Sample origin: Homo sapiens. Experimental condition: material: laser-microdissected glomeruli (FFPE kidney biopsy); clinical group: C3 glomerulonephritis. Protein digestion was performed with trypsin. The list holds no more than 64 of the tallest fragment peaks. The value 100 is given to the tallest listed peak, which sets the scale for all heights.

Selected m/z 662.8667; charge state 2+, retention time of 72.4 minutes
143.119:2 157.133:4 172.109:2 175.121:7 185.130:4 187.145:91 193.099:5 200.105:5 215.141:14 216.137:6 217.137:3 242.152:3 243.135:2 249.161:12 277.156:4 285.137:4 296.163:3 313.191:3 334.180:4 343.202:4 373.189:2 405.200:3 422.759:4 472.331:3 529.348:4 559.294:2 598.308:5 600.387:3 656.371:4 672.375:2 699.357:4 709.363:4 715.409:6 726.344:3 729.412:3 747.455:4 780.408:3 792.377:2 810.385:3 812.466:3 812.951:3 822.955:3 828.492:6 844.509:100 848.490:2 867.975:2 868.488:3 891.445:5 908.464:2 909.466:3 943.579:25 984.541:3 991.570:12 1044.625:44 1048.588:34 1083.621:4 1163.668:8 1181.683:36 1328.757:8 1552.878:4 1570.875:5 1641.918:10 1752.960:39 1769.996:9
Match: YLGYLE(cam)QLLR
Confidence: tentative, 40%
Observed mass: 1323.719 Da
Peaks accounted for: y1 = 175.121, a2 = 249.161, b2 = 277.156, b3 = 334.180, y4 = 529.348, y5 = 715.409, y6 = 828.492, y7 = 991.570, y8 = 1048.588